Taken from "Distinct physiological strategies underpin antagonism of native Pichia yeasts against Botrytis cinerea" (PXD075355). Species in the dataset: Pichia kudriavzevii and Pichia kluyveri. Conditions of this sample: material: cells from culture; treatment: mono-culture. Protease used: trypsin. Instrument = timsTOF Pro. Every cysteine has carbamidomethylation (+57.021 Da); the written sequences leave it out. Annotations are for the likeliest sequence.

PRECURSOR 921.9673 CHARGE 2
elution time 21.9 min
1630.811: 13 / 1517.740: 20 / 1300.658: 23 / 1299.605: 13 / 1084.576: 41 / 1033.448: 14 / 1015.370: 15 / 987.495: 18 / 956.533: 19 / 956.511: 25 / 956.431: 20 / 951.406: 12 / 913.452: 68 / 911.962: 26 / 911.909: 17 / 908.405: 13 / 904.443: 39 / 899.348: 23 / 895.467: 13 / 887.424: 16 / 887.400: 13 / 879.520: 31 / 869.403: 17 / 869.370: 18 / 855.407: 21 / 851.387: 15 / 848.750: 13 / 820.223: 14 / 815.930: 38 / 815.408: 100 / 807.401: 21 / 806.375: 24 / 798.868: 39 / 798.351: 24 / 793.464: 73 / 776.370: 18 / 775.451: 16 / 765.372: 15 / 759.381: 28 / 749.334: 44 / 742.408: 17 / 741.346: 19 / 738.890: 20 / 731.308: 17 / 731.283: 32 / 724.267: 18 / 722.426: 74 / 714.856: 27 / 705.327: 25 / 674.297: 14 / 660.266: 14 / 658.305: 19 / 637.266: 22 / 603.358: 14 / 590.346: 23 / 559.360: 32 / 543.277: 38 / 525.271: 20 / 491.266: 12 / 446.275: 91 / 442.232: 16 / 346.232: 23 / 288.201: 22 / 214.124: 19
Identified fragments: [(288.201, "y2"), (442.232, "b4"), (446.275, "y4"), (525.271, "b5-H2O"), (543.277, "b5"), (559.360, "y5"), (658.305, "b6"), (722.426, "y6"), (741.346, "b7-H2O"), (775.451, "y7-H2O"), (793.464, "y7"), (815.408, "y14^2+"), (869.403, "b8-H2O"), (887.400, "b8"), (913.452, "parent-NH3^2+"), (956.511, "y8"), (1033.448, "b9-NH3"), (1084.576, "y9"), (1300.658, "y11")]
Suggested sequence: VNLDTDTQYAYLTGIR
Est. probability: 60%
Lower-ranked matches: VNIDTDTQYAYLTGIR [35%]
Observed mass: 1841.920 Da